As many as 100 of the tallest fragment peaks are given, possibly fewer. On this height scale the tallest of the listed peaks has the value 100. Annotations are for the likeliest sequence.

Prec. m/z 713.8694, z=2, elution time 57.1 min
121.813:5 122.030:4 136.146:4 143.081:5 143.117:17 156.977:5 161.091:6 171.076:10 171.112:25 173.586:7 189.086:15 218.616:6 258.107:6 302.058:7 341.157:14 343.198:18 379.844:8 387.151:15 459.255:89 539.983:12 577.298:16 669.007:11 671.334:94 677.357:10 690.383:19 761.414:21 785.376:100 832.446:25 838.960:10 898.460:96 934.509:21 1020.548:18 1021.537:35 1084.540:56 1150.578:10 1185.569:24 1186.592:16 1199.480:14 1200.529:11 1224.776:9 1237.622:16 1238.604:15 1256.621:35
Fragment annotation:
a2: 143.117
b2: 171.112
b4: 343.198
y4: 459.255
y6: 671.334
y7: 785.376
y8: 898.460
y9: 1084.540
y11-18: 1238.604
y11: 1256.621
Peptide candidates:
* AVATWLNPDPSQK | confident
Formula: C64H99N17O20
Theoretical neutral mass: 1425.7252 Da
Precursor mass error: -0.7 ppm
Intensity explained: 57%
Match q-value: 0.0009
Order not shown by the fragments: A1-V2, A3-T4, P8-D9, P10-K13

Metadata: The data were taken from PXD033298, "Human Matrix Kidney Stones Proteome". Sample species: Homo sapiens. Sample conditions: material: kidney matrix stone; clinical group: nephrolithiasis; extract: guanidine HCl/EDTA protein extract, tryptic digest. Digest: trypsin. Measured on Orbitrap Fusion.